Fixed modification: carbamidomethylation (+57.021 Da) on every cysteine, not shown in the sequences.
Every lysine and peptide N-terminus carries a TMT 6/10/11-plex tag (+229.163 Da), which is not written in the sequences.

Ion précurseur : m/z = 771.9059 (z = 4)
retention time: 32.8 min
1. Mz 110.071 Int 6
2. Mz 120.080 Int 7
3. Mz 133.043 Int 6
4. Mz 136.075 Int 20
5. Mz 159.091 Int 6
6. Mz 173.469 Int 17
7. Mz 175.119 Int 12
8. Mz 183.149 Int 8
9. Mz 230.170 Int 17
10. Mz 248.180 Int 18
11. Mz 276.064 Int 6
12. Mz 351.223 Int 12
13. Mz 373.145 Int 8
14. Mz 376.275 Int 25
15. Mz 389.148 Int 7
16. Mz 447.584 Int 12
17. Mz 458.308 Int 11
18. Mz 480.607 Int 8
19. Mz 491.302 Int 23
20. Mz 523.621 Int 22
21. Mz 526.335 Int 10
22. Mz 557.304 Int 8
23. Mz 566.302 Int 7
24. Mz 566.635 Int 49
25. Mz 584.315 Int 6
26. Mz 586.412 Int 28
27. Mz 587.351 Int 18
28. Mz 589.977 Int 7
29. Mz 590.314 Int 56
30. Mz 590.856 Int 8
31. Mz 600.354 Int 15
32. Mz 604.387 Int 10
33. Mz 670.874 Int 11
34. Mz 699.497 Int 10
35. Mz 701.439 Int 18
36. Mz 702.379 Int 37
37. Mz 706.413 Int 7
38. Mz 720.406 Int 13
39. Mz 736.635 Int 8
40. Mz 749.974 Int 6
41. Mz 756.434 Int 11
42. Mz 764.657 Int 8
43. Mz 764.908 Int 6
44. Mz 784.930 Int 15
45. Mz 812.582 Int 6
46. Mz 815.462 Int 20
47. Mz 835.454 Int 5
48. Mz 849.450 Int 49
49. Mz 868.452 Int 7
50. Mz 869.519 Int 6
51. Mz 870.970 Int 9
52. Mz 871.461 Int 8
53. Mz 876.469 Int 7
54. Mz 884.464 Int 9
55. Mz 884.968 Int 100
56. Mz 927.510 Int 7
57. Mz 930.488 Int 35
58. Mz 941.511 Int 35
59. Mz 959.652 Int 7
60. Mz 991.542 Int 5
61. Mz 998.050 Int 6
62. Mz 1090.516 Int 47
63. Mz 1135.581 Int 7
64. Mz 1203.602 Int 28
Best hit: EVVKHECVEEAILCDIDEAVIR
P(correct): 0.99
Chemical formula: C127[13C]8H224N32[15N]2O43S2
Calculated mass: 3083.6037 Da
Error: -3.0 ppm
Bonds covered: 15 of 21
From protein: Spermidine synthase-like protein (CTHT_0062570, G0SE62)
Location: 106-127
Taxon: Chaetomium thermophilum
Interpreted peaks: 884.968 b(11)²⁺ | 590.314 b(11)³⁺ | 566.635 b(10)³⁺ | 849.450 b(10)²⁺ | 1090.516 y(9) | 702.379 y(6) | 930.488 y(8) | 941.511 b(12)²⁺ | 1203.602 y(10) | 523.621 b(9)³⁺ | 815.462 y(7) | 587.351 y(5) | 230.170 tag ion | 784.930 b(9)²⁺ | 720.406 b(8)²⁺ | 351.223 b(5)³⁺ | 175.119 y(1) | 447.584 b(7)³⁺ | 670.874 b(7)²⁺ | 458.308 y(4) | 526.335 b(5)²⁺ | 480.607 b(8)³⁺ | 590.856 b(6)²⁺ | 1135.581 b(15)²⁺ | 389.148 internal ECV | 998.050 b(13)²⁺ | 276.064 internal CD | 110.071 H immonium | 133.043 C(cam) immonium

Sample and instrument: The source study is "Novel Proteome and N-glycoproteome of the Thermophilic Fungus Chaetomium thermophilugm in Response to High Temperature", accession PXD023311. The biological material was derived from Thermochaetoides thermophila. Experimental condition: strain: CGMCC 3.17990; material: mycelium; medium: CCM medium; time: 3 days growth; temperature: 30, 50 and 55 °C mixed in one TMT set; fraction: 6. Protease: trypsin. MS2 spectra: HCD, acquired on Q Exactive Plus.